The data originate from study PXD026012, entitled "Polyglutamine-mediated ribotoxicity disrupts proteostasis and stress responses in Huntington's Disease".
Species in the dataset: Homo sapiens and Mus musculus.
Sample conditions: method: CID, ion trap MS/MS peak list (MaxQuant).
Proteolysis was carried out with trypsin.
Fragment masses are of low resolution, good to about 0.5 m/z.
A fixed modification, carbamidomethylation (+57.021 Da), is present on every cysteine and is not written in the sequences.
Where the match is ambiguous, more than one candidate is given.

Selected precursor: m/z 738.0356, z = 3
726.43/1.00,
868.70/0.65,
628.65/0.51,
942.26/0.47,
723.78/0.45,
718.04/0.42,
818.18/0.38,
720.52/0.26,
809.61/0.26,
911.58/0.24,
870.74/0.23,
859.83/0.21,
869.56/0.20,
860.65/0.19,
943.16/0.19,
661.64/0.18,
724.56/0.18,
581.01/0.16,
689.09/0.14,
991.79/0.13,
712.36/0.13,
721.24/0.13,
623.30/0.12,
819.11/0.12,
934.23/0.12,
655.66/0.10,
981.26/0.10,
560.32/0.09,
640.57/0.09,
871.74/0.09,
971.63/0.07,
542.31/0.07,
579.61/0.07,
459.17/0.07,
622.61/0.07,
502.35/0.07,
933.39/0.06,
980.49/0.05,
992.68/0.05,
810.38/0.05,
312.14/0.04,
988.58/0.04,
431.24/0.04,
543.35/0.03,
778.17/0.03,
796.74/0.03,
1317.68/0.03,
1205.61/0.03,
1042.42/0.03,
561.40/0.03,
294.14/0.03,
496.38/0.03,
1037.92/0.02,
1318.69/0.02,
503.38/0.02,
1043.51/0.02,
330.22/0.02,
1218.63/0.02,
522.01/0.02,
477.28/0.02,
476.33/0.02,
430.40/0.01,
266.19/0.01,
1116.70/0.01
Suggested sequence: ETVFTK[Carbamyl]SPYQEFTDHLVK (good)
Elemental formula: C101H150N24O32; Monoisotopic mass: 2211.0848 Da; Mass error: +0.1 ppm; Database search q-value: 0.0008; Stretches of unproven order: K6-S7, E11-F12, T13-D14, H15-K18
Peak annotations: [(312.14, "b3-H2O"), (330.22, "b3"), (459.17, "b4-H2O"), (477.28, "b4"), (496.38, "y4"), (560.32, "b5-H2O"), (561.40, "b5-H2O 13C"), (579.61, "y14³⁺"), (628.65, "y15³⁺"), (640.57, "y10²⁺"), (661.64, "y16³⁺"), (689.09, "y11²⁺"), (712.36, "y6"), (818.18, "y13²⁺"), (868.70, "y14²⁺"), (933.39, "b8"), (942.26, "y15²⁺"), (971.63, "y8-NH3"), (988.58, "y8"), (991.79, "y16²⁺"), (1042.42, "y17²⁺"), (1116.70, "y9")]